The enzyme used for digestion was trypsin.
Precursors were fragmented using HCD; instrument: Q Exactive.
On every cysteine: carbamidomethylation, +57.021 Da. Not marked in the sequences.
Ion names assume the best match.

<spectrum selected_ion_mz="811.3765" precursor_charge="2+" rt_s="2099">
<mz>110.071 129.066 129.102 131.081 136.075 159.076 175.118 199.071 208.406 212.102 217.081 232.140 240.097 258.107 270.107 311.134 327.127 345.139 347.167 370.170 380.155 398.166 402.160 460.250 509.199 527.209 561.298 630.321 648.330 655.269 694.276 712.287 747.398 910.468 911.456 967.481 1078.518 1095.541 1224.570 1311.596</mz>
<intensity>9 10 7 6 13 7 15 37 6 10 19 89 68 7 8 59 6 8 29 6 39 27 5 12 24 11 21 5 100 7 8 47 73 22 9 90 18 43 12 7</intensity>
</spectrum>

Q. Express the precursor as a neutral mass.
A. With 1.00728 as the proton mass, (m/z − 1.00728) × 2 = 1620.738 Da.

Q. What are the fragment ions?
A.
y1 +R	175.118
y2 +G	232.140
y3 +D	347.167
y4 +L	460.250
y5 +T	561.298
y6 +S	648.330
y7 +V	747.398
y8 +Y	910.468
y9 +G	967.481
y10 +Q	1095.541
b2 +(pyro)-QQ	240.097
b3 +A	311.134
b4 +S	398.166
b5 +E	527.209
b6 +Q	655.269
b7 +G	712.287
y6-H2O	630.321
y10-NH3	1078.518
b4-H2O	380.155
b5-H2O	509.199
b7-H2O	694.276
a2	212.102
a4	370.170
internal AS-CO	131.081
internal AS	159.076
internal SE-H2O	199.071
internal SE	217.081
internal EQ	258.107
internal SEQ-H2O	327.127
internal SEQ	345.139
internal SEQG	402.160
immonium Y	136.075

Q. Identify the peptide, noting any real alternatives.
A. (pyro)-QQASEQGYVSTLDGR
Conf.: near certain